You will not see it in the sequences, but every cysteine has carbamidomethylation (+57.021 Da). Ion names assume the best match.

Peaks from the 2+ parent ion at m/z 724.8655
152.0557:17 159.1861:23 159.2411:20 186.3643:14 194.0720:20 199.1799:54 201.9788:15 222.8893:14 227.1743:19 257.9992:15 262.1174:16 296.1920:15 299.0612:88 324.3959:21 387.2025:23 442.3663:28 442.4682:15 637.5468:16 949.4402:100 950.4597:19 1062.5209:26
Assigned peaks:
949.4402 → y8
1062.5209 → y9 +L
227.1743 → b2 +LL
387.2025 → b3 +C
199.1799 → a2
Proposed peptide: LLCLDATNCQLK (confidence 90%)
PTMs: only the fixed ones
Monoisotopic mass: 1447.7163 Da
Mass error: +0.1 ppm
Share of listed intensity explained: 38%
Backbone bonds with an ion: 3 of 11
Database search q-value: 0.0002
Observed mass: 1447.716 Da
Order not fixed by the main ion series: D5-K12

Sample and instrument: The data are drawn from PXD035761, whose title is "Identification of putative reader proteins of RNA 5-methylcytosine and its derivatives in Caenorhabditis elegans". Material from Caenorhabditis elegans was analysed. Whole-worm lysate pulldown with biotinylated modified RNA baits; TCEP reduction, iodoacetamide alkylation, Lys-C/trypsin digestion, C18 desalting; nano RP-LC (50 cm EASY-Spray C18, 4 h gradient) on Q Exactive, DDA top-15 HCD; MaxQuant, iBAQ. Sample conditions: material: whole worm lysate, RNA bait pulldown; time: gravid adult; medium: NGM plates with E. coli HB101. Proteins were proteolysed with trypsin. Data acquired on Q Exactive. Fragments with a clear isotope pattern were recalculated as singly charged ions.